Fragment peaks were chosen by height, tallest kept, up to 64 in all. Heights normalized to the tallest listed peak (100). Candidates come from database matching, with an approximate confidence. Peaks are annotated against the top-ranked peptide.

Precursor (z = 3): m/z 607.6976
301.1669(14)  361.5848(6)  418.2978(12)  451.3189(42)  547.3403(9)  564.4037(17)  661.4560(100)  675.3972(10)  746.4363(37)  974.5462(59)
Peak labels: {"451.3189": "y1 +K(tmtpro)", "564.4037": "y2 +L", "661.4560": "y3 +P", "418.2978": "b1 +(tmtpro)-L", "547.3403": "b2 +E", "675.3972": "b3 +Q", "746.4363": "b4 +A", "974.5462": "b6 +VE"}
ID: (tmtpro)-LEQAVEWPLK(tmtpro)
Confidence in the match: 99%
Monoisotopic mass: 1820.0693 Da; Precursor mass error: +0.9 ppm; Intensity explained: 93%; Backbone bonds with an ion: 8 of 9; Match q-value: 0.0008; Species: Homo sapiens; Precursor neutral mass: 1820.071 Da; Residues the ladder does not order: V5-E6

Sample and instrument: The analysed material came from Homo sapiens. Conditions of this sample: run type: fraction series; extract: whole proteome (no phospho-enrichment); tmt channels: vehicle (DMSO) or ALK inhibitor (AL1), monoculture or coculture with fibroblasts, 4 replicates each; fraction: 18. The proteins were cleaved with trypsin. MS instrument: Q Exactive.